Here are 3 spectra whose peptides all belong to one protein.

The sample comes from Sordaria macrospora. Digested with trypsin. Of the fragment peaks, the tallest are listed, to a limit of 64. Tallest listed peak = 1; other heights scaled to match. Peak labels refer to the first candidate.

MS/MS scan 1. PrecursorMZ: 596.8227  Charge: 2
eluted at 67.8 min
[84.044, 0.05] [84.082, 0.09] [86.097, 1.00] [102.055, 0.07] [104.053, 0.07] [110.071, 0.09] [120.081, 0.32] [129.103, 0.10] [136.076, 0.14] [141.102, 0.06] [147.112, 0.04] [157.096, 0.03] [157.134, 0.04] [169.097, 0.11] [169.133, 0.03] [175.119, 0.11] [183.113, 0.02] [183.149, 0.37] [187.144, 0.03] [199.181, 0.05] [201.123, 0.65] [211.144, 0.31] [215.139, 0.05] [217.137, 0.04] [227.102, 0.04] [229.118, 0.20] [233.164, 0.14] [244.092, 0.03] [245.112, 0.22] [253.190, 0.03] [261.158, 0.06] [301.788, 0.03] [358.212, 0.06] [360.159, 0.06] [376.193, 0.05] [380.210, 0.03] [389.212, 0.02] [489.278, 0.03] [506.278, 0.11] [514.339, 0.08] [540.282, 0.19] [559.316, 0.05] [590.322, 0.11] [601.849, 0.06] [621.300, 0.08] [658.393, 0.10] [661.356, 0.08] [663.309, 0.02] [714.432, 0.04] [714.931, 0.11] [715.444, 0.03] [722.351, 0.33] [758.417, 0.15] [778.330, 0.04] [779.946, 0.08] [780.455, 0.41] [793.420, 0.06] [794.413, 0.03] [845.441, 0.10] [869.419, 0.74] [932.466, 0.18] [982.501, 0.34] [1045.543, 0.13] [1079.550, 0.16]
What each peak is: 175.12 = y1 +R, 506.28 = y4 +SIM, 621.30 = y5 +D, 722.35 = y6 +T, 869.42 = y7 +F, 982.50 = y8 +L, 1079.55 = y9 +P, 540.28 = y9++, 211.14 = b2 +IP, 183.15 = a2, 183.11 = int. SI-H2O, 201.12 = int. SI, 233.16 = int. LF-CO, 261.16 = int. LF, 358.21 = int. PLF, 86.10 = imm(L/I), 104.05 = imm(M), 120.08 = imm(F)
Ranked matches:
1. IPLFTDSIMR, near certain, 99%

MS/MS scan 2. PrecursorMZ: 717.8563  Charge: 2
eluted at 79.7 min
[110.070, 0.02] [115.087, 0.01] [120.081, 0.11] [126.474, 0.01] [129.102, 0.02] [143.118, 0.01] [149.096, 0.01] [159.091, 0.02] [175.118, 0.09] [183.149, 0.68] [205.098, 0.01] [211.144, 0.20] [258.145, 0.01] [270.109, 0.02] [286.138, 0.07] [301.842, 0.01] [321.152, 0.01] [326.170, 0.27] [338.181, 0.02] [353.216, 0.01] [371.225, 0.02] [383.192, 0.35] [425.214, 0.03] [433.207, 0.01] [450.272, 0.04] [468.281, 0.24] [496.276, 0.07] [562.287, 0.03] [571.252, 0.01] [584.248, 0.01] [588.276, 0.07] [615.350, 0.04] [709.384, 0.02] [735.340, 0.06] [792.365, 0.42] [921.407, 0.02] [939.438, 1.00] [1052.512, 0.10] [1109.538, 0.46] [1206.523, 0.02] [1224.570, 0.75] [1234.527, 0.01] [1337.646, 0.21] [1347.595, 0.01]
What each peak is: 175.12 = y1 +R, 338.18 = y2 +Y, 425.21 = y3 +S, 588.28 = y4 +Y, 735.34 = y5 +F, 792.37 = y6 +G, 939.44 = y7 +F, 1052.51 = y8 +I, 1109.54 = y9 +G, 1224.57 = y10 +D, 1337.65 = y11 +L, 211.14 = b2 +PL, 326.17 = b3 +D, 383.19 = b4 +G, 496.28 = b5 +I, 321.15 = y2-NH3, 571.25 = y4-NH3, 183.15 = a2, 468.28 = a5, 205.10 = int. FG, 286.14 = int. LDG, 433.21 = int. DGIF, 120.08 = imm(F)
Ranked matches:
1. PLDGIFGFYSYR, near certain, 99%

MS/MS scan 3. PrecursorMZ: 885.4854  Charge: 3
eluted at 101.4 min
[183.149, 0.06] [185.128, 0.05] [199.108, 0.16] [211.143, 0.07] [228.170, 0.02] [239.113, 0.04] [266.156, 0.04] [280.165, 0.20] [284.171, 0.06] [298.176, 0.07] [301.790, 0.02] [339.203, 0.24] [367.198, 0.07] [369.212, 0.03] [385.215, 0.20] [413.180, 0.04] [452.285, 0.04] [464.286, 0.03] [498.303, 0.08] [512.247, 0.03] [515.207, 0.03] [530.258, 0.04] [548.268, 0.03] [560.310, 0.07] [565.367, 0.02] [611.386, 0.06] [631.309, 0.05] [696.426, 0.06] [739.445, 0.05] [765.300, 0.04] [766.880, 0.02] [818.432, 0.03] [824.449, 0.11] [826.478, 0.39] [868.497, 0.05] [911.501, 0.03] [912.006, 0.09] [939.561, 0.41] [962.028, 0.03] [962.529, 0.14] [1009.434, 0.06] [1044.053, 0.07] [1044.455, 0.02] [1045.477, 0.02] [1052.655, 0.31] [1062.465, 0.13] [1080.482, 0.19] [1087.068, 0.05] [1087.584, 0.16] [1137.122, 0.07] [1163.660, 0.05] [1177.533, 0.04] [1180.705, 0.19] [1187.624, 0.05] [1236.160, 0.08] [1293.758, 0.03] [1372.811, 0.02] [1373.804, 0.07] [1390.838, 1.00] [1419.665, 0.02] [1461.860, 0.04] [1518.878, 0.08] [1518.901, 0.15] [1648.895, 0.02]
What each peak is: 284.17 = y2 +HK, 385.22 = y3 +T, 498.30 = y4 +L, 611.39 = y5 +L, 739.45 = y6 +Q, 826.48 = y7 +S, 939.56 = y8 +L, 1052.66 = y9 +I, 1180.71 = y10 +Q, 1390.84 = y12 +PL, 1461.86 = y13 +A, 1518.90 = y14 +G, 911.50 = y17++ +SSE, 962.03 = y18++ +T, 1087.07 = y20++ +SY, 185.13 = b2 +AI, 1373.80 = y12-NH3, 464.29 = b5-H2O, 183.15 = int. IP-CO, 199.11 = int. PT, 211.14 = int. IP, 239.11 = int. TH, 280.17 = int. PTV-H2O, 298.18 = int. PTV, 339.20 = int. PLQ, 452.29 = int. PLQI, 548.27 = int. PTVSY, 565.37 = int. PLQIL
Ranked matches:
1. AIPTVSYTSSEGAPLQILSQLLTHK, near certain, 99%

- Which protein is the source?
  Presequence protease, mitochondrial (SMACR_03968, A0A8S9A362).

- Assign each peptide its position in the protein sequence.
  IPLFTDSIMR (607-616), AIPTVSYTSSEGAPLQILSQLLTHK (835-859), PLDGIFGFYSYR (880-891).

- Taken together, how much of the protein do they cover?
  Of the 1012 residues in the protein, the peptides cover 47, or 5%.